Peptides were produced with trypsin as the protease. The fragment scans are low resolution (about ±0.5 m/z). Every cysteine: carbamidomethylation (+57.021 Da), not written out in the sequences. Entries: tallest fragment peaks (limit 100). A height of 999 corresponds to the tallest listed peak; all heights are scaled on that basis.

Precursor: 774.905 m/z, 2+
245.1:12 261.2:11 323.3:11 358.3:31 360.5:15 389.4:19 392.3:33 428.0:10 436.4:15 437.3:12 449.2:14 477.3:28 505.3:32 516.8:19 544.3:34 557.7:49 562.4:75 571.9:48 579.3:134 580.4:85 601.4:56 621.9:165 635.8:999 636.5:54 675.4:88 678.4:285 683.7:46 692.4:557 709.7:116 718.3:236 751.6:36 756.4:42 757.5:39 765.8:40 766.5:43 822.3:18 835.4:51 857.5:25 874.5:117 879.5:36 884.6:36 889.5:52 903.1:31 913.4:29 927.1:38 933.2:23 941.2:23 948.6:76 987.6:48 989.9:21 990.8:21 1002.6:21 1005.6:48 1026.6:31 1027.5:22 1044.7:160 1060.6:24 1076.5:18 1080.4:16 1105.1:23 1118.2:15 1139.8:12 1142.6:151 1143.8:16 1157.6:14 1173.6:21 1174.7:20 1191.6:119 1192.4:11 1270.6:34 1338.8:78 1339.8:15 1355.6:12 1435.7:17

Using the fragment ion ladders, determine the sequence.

From precursor m/z 774.905 and charge 2+, the neutral mass comes to 1547.795 Da.

y series, reading in from the C-terminus, initial value water plus a proton (19.018):
y? 601.4: +582.4 = an unresolved gap
y? 874.5: +273.1 = a gap that may be C(+57.02) + L/I, or S + W (this step gives no order)
y? 1044.7: +170.2 = a gap that may be A + V, or G + L/I (this step gives no order)
y? 1191.6: +146.9 = F
y? 1338.8: +147.2 = F
Subtract the last y ion from the whole peptide (MH+): 210.0 = a gap that may be L/I + P (this step gives no order)

b ladder (N-terminus first), start = proton (1.007):
b? 358.3: +357.3 = an unresolved gap
b? 505.3: +147.0 = F
b? 562.4: +57.1 = G
b? 675.4: +113.0 = L/I
b? 835.4: +160.0 = C(+57.02)
b? 948.6: +113.2 = L/I
b? 1005.6: +57.0 = G
b? 1142.6: +137.0 = H
b? 1270.6: +128.0 = K/Q
Gap between the last b ion and the whole peptide (MH+, less water): 260.2 = a gap that may be E + M, or F + L/I, or L/I + M(+15.99), or P + Y (this step gives no order)

These singly charged ions give only part of the sequence: [210.0 Da]FFGLCLGH(K/Q)[260.2 Da]. L is written for L/I.

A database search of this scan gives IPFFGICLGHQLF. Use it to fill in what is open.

210.0 = IP (calculated 210.137)
260.2 = LF (calculated 260.152)
Peptide mass: 1547.796 Da (calculated).

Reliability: 0.99
Fragment annotation: 601.4 = y5, 874.5 = y7, 1044.7 = y9, 1191.6 = y10, 1338.8 = y11, 718.3 = y12++, 358.3 = b3, 505.3 = b4, 562.4 = b5, 675.4 = b6, 835.4 = b7, 948.6 = b8, 1005.6 = b9, 1142.6 = b10, 1270.6 = b11, 635.8 = b11++, 692.4 = b12++, 857.5 = y7-NH3, 1026.6 = y9-H2O, 477.3 = a4, 1143.8 = b10 isotope, 1192.4 = y10 isotope, 1339.8 = y11 isotope